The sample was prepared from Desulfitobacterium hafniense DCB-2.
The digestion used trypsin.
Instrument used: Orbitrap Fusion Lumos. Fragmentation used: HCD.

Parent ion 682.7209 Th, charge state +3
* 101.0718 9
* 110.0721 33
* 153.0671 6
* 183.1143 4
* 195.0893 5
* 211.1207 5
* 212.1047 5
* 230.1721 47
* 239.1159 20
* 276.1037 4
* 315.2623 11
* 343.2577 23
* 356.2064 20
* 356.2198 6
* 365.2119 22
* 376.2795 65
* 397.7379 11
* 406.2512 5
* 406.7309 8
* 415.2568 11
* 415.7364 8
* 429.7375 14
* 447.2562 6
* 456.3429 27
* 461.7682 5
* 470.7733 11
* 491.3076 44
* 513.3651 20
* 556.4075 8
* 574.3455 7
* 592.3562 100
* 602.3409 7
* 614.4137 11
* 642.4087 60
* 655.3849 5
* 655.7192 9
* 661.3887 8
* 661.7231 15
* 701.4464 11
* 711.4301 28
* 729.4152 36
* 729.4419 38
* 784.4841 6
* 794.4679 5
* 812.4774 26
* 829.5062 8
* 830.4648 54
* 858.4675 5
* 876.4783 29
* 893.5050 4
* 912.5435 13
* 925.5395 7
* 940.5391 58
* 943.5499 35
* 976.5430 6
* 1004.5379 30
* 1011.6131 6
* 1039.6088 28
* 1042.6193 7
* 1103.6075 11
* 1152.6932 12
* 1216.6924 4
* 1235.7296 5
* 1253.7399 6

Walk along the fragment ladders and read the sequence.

Taking the precursor at m/z 682.7209 with its charge of 3+, we get a neutral mass of 2045.141 Da.

y-ion series, C-terminus onward, starting at 19.018 (water plus a proton):
y1 376.2795: +357.2617 = K(+229.16)
y2 491.3076: +115.0281 = D
y3 592.3562: +101.0486 = T
y4 729.4152: +137.0590 = H
y5 830.4648: +101.0496 = T
y6 943.5499: +113.0851 = L/I
y7 1042.6193: +99.0694 = V
From the last y ion to the whole peptide (MH+): 1003.53 = an unread stretch

From the N-terminus, the b series, with one proton (1.007) as its origin:
b1 343.2577: +342.2504 = L/I with the terminal +229.16
b2 456.3429: +113.0852 = L/I
b3 513.3651: +57.0222 = G
b4 642.4087: +129.0436 = E
b5 729.4419: +87.0332 = S
b6 876.4783: +147.0364 = M(+15.99)
b7 1004.5379: +128.0596 = Q
b8 1103.6075: +99.0696 = V
b9 1216.6924: +113.0849 = L/I

Answer: the peptide is (tmt)-LLGESM(ox)QVLTHTDK(tmt), with calculated mass 2045.123 Da. These steps cannot tell L from I.

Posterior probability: 99%
What each peak is: y3 = 592.3562, y1 = 376.2795, b4 = 642.4087, b7-CH4SO = 940.5391, y5 = 830.4648, whole tag = 230.1721, y2 = 491.3076, b5 = 729.4419, y4 = 729.4152, y6 = 943.5499, Imm-H = 110.0721, b7 = 1004.5379, b6 = 876.4783, b8-CH4SO = 1039.6088, b5-H2O = 711.4301, b2 = 456.3429, b6-CH4SO = 812.4774, b1 = 343.2577, y4++ = 365.2119, int. TH = 239.1159, y4-H2O++ = 356.2064, b3 = 513.3651, precursor-CH4SO+++ isotope = 661.7231, b9-CH4SO = 1152.6932, a5 = 701.4464, b8 = 1103.6075, a4 = 614.4137, a1 = 315.2623, Imm-Q = 101.0718, precursor-CH4SO+++ = 661.3887, y5-H2O++ = 406.7309, y5++ = 415.7364, y6-H2O = 925.5395, y7 = 1042.6193, y3-H2O = 574.3455, a7 = 976.5430, b10-CH4SO = 1253.7399, int. TH-CO = 211.1207, b6-H2O = 858.4675, b9 = 1216.6924, int. M(ox)Q = 276.1037